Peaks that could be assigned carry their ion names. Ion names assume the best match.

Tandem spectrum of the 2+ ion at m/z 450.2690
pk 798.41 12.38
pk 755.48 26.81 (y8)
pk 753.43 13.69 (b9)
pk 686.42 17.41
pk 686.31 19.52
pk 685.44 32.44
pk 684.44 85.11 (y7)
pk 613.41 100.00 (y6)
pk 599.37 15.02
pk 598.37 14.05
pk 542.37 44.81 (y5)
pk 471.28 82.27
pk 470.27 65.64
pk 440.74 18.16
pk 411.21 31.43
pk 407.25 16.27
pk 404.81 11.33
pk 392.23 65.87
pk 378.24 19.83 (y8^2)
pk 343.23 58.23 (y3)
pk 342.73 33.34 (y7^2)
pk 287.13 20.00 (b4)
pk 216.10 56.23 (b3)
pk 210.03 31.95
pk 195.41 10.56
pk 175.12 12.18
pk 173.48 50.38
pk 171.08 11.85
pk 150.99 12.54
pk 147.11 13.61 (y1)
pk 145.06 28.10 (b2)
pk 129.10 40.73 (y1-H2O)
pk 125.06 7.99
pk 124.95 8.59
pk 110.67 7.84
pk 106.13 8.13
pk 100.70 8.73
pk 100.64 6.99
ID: SGAAAAKPVK - 0.99
Elemental formula: C39H70N12O12
Theoretical neutral mass: 898.5236 Da
Mass error: -0.2 ppm
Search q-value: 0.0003
Protein's organism: Schizosaccharomyces japonicus
Neutral mass: 898.523 Da

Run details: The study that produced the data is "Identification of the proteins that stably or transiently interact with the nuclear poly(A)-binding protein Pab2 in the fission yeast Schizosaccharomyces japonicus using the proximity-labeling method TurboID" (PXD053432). Sampled organism(s): Schizosaccharomyces japonicus. Experimental condition: material: vegetative cells; genotype: Pab2-TurboID fusion; treatment: bait: Pab2-TurboID proximity labeling; extract: streptavidin enrichment of biotinylated proteins. Digested with trypsin. Note that the data were acquired on Orbitrap Fusion with HCD fragmentation.